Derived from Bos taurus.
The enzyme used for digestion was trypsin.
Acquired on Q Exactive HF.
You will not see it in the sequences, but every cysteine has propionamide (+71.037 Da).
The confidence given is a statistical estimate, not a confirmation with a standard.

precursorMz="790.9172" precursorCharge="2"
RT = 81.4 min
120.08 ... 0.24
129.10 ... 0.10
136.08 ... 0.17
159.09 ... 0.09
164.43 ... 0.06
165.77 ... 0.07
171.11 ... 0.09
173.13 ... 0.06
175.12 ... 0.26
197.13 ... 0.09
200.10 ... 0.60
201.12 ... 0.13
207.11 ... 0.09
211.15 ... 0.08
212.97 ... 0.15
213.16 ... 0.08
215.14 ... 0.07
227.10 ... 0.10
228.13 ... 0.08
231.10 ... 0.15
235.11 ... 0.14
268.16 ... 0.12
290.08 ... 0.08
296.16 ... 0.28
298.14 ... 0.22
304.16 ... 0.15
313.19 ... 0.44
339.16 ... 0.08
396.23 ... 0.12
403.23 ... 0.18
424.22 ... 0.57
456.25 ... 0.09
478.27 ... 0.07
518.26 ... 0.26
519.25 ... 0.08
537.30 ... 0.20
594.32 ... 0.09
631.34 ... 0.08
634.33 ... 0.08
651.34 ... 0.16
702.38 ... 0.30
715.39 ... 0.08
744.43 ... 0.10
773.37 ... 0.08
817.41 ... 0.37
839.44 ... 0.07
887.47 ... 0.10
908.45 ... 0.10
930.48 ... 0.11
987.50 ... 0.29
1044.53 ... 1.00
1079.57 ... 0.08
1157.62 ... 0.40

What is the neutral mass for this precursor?
The value is 1579.820 Da, the product of (m/z − 1.00728) and 2.

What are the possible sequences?
(pyro)-QLAQLGGLDAIDVER - 0.99

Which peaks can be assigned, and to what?
* 171.11 = LG internal
* 175.12 = y1
* 197.13 = a2
* 200.10 = AQ internal
* 207.11 = b2-18
* 228.13 = LGG internal
* 268.16 = a3
* 296.16 = b3
* 304.16 = y2
* 313.19 = LAQ internal
* 396.23 = a4
* 403.23 = y3
* 424.22 = b4
* 518.26 = y4
* 537.30 = b5
* 594.32 = b6
* 631.34 = y5
* 634.33 = y12-18^2
* 651.34 = b7
* 702.38 = y6
* 817.41 = y7
* 930.48 = y8
* 987.50 = y9
* 1044.53 = y10
* 1157.62 = y11